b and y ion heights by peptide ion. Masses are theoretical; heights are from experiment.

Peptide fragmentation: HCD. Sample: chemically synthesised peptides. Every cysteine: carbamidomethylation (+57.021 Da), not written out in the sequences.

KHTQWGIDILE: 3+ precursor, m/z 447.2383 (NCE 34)
<pre>
(148.06, 1000) "y1"
(261.14, 124) "y2"
(266.16, 98) "b2"
(341.18, 14) "b5 2+"
(367.21, 32) "b3"
(369.69, 64) "b6 2+"
(426.23, 71) "b7 2+"
(483.74, 640) "b8 2+"
(495.27, 50) "b4"
(540.29, 42) "b9 2+"
(681.35, 50) "b5"
(738.37, 69) "b6"
(851.45, 44) "b7"
(966.48, 334) "b8"
(1079.56, 67) "b9"
</pre>

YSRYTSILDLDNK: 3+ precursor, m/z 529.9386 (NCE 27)
<pre>
(147.11, 15) "y1"
(261.16, 235) "y2"
(302.65, 14) "y5 2+"
(336.16, 12) "b5 2+"
(359.19, 179) "y6 2+"
(376.18, 141) "y3"
(379.68, 46) "b6 2+"
(407.20, 16) "b3"
(415.73, 30) "y7 2+"
(436.22, 53) "b7 2+"
(489.27, 326) "y4"
(492.76, 16) "b8 2+"
(550.27, 35) "b9 2+"
(570.27, 17) "b4"
(604.29, 1000) "y5"
(669.36, 28) "y11 2+"
(671.31, 79) "b5"
(712.87, 89) "y12 2+"
(717.38, 917) "y6"
(758.35, 617) "b6"
(830.46, 87) "y7"
(871.43, 749) "b7"
(917.49, 38) "y8"
(984.51, 45) "b8"
(1099.54, 41) "b9"
</pre>

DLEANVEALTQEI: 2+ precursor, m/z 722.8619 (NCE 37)
<pre>
(132.10, 599) "y1"
(229.12, 1000) "b2"
(261.14, 148) "y2"
(358.16, 627) "b3"
(389.20, 132) "y3"
(429.20, 284) "b4"
(490.25, 75) "y4"
(543.24, 255) "b5"
(642.31, 394) "b6"
(771.35, 169) "b7"
(842.39, 144) "b8"
(955.47, 38) "b9"
</pre>

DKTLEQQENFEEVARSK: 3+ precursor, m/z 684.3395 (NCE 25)
<pre>
(147.11, 420) "y1"
(173.09, 71) "b3 2+"
(234.14, 85) "y2"
(244.13, 532) "b2"
(345.18, 105) "b3"
(409.72, 131) "y7 2+"
(458.26, 97) "b4"
(461.28, 235) "y4"
(540.28, 148) "y9 2+"
(560.35, 182) "y5"
(587.30, 139) "b5"
(604.80, 137) "y10 2+"
(617.29, 139) "b10 2+"
(668.83, 329) "y11 2+"
(689.39, 369) "y6"
(732.86, 206) "y12 2+"
(797.38, 470) "y13 2+"
(818.44, 359) "y7"
(853.92, 634) "y14 2+"
(904.44, 1000) "y15 2+"
(965.51, 107) "y8"
</pre>

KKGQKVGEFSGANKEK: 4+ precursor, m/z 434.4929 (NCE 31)
<pre>
(129.10, 1000) "b2 2+"
(147.11, 199) "y1"
(257.20, 36) "b2"
(259.65, 22) "y4 2+"
(276.16, 42) "y2"
(285.69, 25) "b5 2+"
(295.17, 23) "y5 2+"
(314.22, 19) "b3"
(323.68, 41) "y6 2+"
(335.22, 57) "b6 2+"
(363.87, 17) "b10 3+"
(367.20, 81) "y7 2+"
(389.20, 15) "y11 3+"
(404.25, 79) "y3"
(428.26, 45) "b8 2+"
(440.73, 68) "y8 2+"
(442.28, 63) "b4"
(493.59, 75) "y14 3+"
(501.79, 64) "b9 2+"
(518.29, 130) "y4"
(533.76, 228) "y10 2+"
(536.29, 219) "y15 3+"
(545.31, 41) "b10 2+"
(570.37, 53) "b5"
(573.82, 83) "b11 2+"
(583.30, 59) "y11 2+"
(589.33, 57) "y5"
(609.34, 32) "b12 2+"
(646.35, 182) "y6"
(647.34, 96) "y12 2+"
(666.36, 24) "b13 2+"
(711.37, 20) "y13 2+"
(733.38, 124) "y7"
(739.88, 25) "y14 2+"
(880.45, 54) "y8"
(1066.52, 15) "y10"
</pre>

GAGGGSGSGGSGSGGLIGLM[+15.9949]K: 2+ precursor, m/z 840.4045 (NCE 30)
<pre>
(129.07, 32) "b2"
(147.11, 210) "y1"
(186.09, 79) "b3"
(243.11, 73) "b4"
(294.15, 385) "y2"
(300.13, 83) "b5"
(387.16, 78) "b6"
(407.23, 102) "y3"
(444.18, 40) "b7"
(464.25, 1000) "y4"
(531.22, 74) "b8"
(577.34, 265) "y5"
(588.24, 40) "b9"
(645.26, 56) "b10"
(690.84, 71) "y16 2+"
(719.35, 94) "y17 2+"
(747.44, 92) "y7"
(776.38, 122) "y19 2+"
(804.46, 180) "y8"
(891.50, 125) "y9"
(948.52, 225) "y10"
(1035.55, 122) "y11"
(1092.57, 195) "y12"
(1103.47, 53) "b16"
(1149.59, 350) "y13"
(1216.56, 98) "b17"
(1236.63, 177) "y14"
(1293.65, 227) "y15"
(1533.70, 73) "b20"
</pre>

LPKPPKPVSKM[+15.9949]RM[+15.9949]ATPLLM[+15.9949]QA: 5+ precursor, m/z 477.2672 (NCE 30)
<pre>
(211.14, 163) "b2"
(218.11, 173) "y2"
(331.22, 51) "b6 2+"
(339.24, 146) "b3"
(365.15, 72) "y3"
(436.29, 16) "b4"
(459.28, 38) "b12 3+"
(531.97, 27) "b14 3+"
(565.65, 368) "b15 3+"
(598.00, 399) "b16 3+"
(635.70, 1000) "b17 3+"
(649.68, 27) "y17 3+"
(673.39, 226) "b18 3+"
(688.37, 84) "y6"
(847.98, 99) "b15 2+"
(896.50, 70) "b16 2+"
(953.04, 181) "b17 2+"
</pre>

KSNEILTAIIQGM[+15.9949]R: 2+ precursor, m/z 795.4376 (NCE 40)
<pre>
(175.12, 1000) "y1"
(216.13, 148) "b2"
(322.15, 24) "y2"
(330.18, 107) "b3"
(459.22, 284) "b4"
(507.23, 86) "y4"
(572.30, 323) "b5"
(620.32, 130) "y5"
(685.39, 88) "b6"
(786.44, 46) "b7"
(804.44, 114) "y7"
(857.47, 74) "b8"
(905.49, 170) "y8"
(970.56, 66) "b9"
(1018.57, 179) "y9"
(1131.66, 51) "y10"
</pre>

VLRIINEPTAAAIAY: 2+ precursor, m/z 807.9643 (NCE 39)
<pre>
(182.08, 352) "y1"
(213.16, 62) "b2"
(253.12, 222) "y2"
(366.20, 13) "y3"
(369.26, 146) "b3"
(419.76, 177) "b7 2+"
(468.29, 127) "b8 2+"
(482.34, 73) "b4"
(518.81, 209) "b9 2+"
(554.33, 111) "b10 2+"
(589.85, 44) "b11 2+"
(595.43, 220) "b5"
(709.47, 281) "b6"
(838.51, 1000) "b7"
(935.57, 16) "b8"
(1036.61, 110) "b9"
(1107.65, 134) "b10"
(1178.69, 178) "b11"
(1249.73, 358) "b12"
(1362.81, 12) "b13"
</pre>

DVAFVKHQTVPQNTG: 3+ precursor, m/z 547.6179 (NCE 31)
<pre>
(177.09, 702) "y2"
(215.10, 1000) "b2"
(286.14, 542) "b3"
(291.13, 120) "y3"
(433.21, 132) "b4"
(513.77, 230) "b9 2+"
(516.24, 161) "y5"
(555.29, 101) "y10 2+"
(563.31, 209) "b10 2+"
(675.86, 591) "b12 2+"
(678.36, 112) "y12 2+"
(732.88, 463) "b13 2+"
(1125.61, 556) "b10"
</pre>

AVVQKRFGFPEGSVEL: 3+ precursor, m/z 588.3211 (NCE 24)
<pre>
(132.10, 552) "y1"
(171.11, 112) "b2"
(261.14, 132) "y2"
(270.18, 59) "b3"
(360.21, 11) "y3"
(398.24, 28) "b4"
(447.24, 2) "y4"
(517.30, 18) "b9 2+"
(526.33, 4) "b5"
(565.83, 4) "b10 2+"
(630.35, 62) "b11 2+"
(658.86, 84) "b12 2+"
(702.38, 462) "b13 2+"
(751.91, 677) "b14 2+"
(796.93, 18) "y14 2+"
(816.43, 1000) "b15 2+"
(829.50, 5) "b7"
(886.53, 6) "b8"
(1033.59, 41) "b9"
(1403.74, 5) "b13"
</pre>

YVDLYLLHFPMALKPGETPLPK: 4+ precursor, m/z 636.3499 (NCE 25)
<pre>
(147.11, 2) "y1"
(244.17, 67) "y2"
(263.14, 311) "b2"
(357.25, 2) "y3"
(378.17, 108) "b3"
(419.74, 81) "y8 2+"
(454.30, 5) "y4"
(460.26, 14) "y13 3+"
(483.78, 16) "y9 2+"
(491.25, 22) "b4"
(509.27, 23) "b8 2+"
(509.29, 23) "y14 3+"
(540.33, 4) "y10 2+"
(554.97, 26) "y15 3+"
(575.85, 8) "y11 2+"
(582.81, 8) "b9 2+"
(592.67, 31) "y16 3+"
(630.36, 54) "y17 3+"
(641.37, 7) "y12 2+"
(654.31, 9) "b5"
(684.72, 150) "y18 3+"
(689.89, 103) "y13 2+"
(696.85, 3) "b11 2+"
(722.41, 86) "y19 3+"
(732.37, 5) "b12 2+"
(741.41, 9) "y7"
(760.75, 1000) "y20 3+"
(763.43, 52) "y14 2+"
(767.40, 10) "b6"
(788.92, 2) "b13 2+"
(793.78, 115) "y21 3+"
(799.43, 2) "b21 3+"
(831.96, 44) "y15 2+"
(838.47, 124) "y8"
(880.48, 3) "b7"
(888.50, 22) "y16 2+"
(945.04, 8) "y17 2+"
(966.56, 5) "y9"
(1017.54, 7) "b8"
(1026.57, 6) "y18 2+"
(1164.61, 3) "b9"
(1463.74, 2) "b12"
(1576.82, 2) "b13"
</pre>